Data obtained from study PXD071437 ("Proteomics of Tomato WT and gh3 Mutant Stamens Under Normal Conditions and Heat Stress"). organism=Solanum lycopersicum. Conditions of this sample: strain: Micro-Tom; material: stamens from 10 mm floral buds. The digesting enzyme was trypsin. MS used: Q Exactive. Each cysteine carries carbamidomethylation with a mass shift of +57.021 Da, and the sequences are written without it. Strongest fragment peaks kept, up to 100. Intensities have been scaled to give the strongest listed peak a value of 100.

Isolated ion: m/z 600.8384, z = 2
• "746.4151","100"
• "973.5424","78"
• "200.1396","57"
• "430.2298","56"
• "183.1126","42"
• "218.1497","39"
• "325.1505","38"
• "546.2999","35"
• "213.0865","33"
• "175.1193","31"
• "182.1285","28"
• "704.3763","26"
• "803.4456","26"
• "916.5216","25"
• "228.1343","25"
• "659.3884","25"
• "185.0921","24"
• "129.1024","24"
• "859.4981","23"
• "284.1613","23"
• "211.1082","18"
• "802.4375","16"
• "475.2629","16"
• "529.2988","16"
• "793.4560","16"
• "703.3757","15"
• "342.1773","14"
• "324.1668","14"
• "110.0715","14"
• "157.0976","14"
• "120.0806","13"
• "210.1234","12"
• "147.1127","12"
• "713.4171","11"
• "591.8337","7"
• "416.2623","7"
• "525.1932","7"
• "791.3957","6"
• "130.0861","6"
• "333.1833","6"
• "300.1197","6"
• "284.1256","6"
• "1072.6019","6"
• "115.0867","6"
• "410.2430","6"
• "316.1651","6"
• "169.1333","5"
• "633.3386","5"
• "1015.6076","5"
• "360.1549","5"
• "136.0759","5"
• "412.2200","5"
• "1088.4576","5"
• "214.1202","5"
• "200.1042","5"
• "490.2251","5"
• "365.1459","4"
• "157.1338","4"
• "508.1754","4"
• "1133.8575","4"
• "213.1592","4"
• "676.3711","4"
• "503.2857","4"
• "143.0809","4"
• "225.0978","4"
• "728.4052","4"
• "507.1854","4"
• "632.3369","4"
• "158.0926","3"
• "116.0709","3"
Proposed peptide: QVNISLAAASAR (99%)
Chemical formula: C50H89N17O17 | Intensity explained: 46% | Cleavages seen: 8 of 11
Peak labels: 115.09: int. AA-CO, 143.08: int. AA, 158.09: y1-NH3, 175.12: y1, 200.14: a2, 210.12: b2-H2O, 211.11: b2-NH3, 214.12: int. VN, 228.13: b2, 316.17: y3-NH3, 324.17: b3-H2O, 325.15: b3-NH3, 342.18: b3, 475.26: y5, 546.30: y6, 591.83: precursor-H2O^2+, 659.39: y7, 728.41: y8-H2O, 746.42: y8, 859.50: y9, 973.54: y10, 1072.60: y11